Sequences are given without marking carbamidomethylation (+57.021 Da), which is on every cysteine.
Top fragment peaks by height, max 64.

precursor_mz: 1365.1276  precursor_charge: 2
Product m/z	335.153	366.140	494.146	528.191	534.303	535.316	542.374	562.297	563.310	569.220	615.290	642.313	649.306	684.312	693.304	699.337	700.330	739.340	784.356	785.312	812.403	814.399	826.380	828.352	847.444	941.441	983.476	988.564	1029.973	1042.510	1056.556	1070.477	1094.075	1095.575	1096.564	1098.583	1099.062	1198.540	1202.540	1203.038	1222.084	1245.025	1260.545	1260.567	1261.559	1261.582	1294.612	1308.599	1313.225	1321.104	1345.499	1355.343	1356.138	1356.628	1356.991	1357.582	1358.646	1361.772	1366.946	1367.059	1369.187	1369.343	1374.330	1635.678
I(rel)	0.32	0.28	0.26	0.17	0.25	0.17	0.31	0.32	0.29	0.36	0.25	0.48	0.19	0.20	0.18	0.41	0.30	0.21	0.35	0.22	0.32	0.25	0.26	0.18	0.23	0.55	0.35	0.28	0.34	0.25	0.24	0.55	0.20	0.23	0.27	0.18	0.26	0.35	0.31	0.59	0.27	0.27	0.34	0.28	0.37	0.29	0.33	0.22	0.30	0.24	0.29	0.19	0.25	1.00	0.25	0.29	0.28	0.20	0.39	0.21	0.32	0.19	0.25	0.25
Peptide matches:
* LPDHVSYEEGAFCEPLSVGVHACR (0.90)
Formula: C118H177N33O38S2
Monoisotopic mass: 2728.2374 Da
Precursor error: +1.2 ppm
Share of listed intensity explained: 33%
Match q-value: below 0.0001
Neutral mass: 2728.241 Da
Explained peaks: 1356.628 [precursor-NH3^2], 1203.038 [y21^2 isotope], 941.441 [b8], 1070.477 [b9], 642.313 [y5], 699.337 [y6], 1198.540 [b11], 562.297 [b5], 335.153 [y2], 812.403 [b7], 1202.540 [y21^2], 534.303 [a5], 1356.138 [precursor-H2O^2], 1095.575 [y10], 1308.599 [y23^2], 684.312 [y12-NH3^2]

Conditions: The sample was taken from Adineta vaga. The sample: material: whole animal soluble protein extract. The digesting enzyme was trypsin. The experiment used timsTOF Pro as its mass spectrometer.